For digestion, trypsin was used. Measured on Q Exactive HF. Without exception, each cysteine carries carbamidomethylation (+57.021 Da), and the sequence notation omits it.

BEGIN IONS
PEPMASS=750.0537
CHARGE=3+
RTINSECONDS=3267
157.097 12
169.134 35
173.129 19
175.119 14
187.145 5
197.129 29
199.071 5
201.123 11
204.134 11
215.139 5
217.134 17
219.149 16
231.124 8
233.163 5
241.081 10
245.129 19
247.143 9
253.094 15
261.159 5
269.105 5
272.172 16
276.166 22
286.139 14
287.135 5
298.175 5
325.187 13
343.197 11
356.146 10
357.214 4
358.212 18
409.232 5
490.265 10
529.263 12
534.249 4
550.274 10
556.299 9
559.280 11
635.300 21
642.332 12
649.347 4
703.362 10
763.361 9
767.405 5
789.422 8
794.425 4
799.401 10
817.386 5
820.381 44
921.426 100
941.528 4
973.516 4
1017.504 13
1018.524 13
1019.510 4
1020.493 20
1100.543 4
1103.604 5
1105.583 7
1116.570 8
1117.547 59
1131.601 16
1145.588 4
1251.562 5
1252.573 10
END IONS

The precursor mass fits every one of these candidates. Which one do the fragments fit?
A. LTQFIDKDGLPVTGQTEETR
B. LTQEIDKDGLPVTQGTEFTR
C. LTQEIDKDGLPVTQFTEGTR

Best fit: A

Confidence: firm
Labelled peaks:
internal-VT-CO	173.129
y1	175.119
a2	187.145
b2-H2O	197.129
internal-VT	201.123
b2	215.139
internal-FI-CO	233.163
internal-FI	261.159
y2	276.166
internal-DGL	286.139
internal-TGQ	287.135
internal-PVT	298.175
b3-H2O	325.187
b3	343.197
internal-IDK	357.214
b4	490.265
y4	534.249
y10-H2O++	550.274
y10++	559.280
y5	635.300
y6	763.361
y7	820.381
y8	921.426
y18++	1017.504
b9	1018.524
y9	1020.493
a10	1103.604
y10	1117.547
b10	1131.601